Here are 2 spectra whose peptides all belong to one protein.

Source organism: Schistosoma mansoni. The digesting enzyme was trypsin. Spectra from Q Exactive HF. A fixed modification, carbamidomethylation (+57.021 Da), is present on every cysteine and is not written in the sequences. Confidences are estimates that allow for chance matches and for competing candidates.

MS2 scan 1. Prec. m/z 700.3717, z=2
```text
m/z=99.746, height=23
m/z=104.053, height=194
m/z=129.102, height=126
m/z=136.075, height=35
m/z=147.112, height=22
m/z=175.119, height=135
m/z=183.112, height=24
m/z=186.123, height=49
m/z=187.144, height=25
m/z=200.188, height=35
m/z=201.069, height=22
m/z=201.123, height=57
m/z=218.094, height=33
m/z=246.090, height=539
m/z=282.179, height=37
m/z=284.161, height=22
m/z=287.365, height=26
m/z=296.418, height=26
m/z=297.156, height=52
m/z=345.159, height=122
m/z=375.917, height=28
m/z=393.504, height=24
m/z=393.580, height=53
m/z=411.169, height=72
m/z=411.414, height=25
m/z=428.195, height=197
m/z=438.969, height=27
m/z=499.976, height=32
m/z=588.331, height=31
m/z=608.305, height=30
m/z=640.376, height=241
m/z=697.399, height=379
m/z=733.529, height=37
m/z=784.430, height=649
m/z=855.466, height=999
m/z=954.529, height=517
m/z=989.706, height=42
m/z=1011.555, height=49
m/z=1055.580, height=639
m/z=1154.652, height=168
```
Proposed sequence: MNVTVASGPGPTIR
Posterior probability: 99%
Alternative assignments: n/a
Peak assignments: y1 +R 175.119, y6 640.376, y7 +G 697.399, y8 +S 784.430, y9 +A 855.466, y10 +V 954.529, y11 +T 1055.580, y12 +V 1154.652, b2 +MN 246.090, b3 +V 345.159, b4-18 428.195, a2 218.094, int VT-18 183.112, int VT 201.123, imm(M) 104.053

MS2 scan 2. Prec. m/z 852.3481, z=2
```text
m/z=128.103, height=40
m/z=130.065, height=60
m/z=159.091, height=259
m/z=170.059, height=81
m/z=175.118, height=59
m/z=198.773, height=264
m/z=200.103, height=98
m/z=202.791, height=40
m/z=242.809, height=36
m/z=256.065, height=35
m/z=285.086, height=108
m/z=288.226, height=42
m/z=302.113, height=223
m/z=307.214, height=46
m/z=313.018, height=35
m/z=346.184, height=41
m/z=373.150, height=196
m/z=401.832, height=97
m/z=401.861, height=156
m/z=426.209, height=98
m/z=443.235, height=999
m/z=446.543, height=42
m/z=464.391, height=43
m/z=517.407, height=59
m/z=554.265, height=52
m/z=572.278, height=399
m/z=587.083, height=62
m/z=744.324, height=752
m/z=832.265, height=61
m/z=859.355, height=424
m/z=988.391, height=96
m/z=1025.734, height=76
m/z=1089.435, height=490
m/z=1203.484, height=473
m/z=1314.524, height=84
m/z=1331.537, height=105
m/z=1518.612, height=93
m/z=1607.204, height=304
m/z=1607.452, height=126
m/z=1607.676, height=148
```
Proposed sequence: WDAQNTEDGDEPGNR
Posterior probability: 99%
Alternative assignments: n/a
Peak assignments: y1 +R 175.118, y3 +GN 346.184, y4 +P 443.235, y5 +E 572.278, y7 +GD 744.324, y8 +D 859.355, y9 +E 988.391, y10 +T 1089.435, y11 +N 1203.484, y12 +Q 1331.537, b2 +WD 302.113, b3 +A 373.150, y4-17 426.209, y5-18 554.265, y12-17 1314.524, int AQ 200.103, imm(W) 159.091

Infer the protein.
PDZ domain-containing protein (A0A3Q0KKX8).

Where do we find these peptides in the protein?
WDAQNTEDGDEPGNR (403-417), MNVTVASGPGPTIR (418-431).

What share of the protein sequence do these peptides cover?
5%, that is 29 of 570 residues.